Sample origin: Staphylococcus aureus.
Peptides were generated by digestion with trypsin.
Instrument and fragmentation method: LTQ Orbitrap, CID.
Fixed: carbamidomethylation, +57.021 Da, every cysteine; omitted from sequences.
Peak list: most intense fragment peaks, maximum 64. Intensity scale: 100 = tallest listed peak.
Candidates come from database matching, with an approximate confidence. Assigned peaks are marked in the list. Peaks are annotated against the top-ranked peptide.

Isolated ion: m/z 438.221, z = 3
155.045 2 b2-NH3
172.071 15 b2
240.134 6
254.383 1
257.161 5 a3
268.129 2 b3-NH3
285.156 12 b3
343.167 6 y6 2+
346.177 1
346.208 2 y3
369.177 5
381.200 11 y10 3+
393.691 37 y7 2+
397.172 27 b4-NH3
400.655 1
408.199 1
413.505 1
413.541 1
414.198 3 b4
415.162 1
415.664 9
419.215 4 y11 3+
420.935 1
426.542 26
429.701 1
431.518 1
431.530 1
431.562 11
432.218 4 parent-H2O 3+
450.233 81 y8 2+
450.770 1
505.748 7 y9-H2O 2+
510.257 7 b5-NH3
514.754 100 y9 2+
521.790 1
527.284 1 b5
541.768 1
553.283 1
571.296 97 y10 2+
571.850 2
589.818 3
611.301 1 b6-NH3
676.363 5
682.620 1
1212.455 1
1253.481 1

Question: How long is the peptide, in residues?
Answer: Length: 12 residues.

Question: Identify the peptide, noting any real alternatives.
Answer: GNIEITHSDAQK (99%)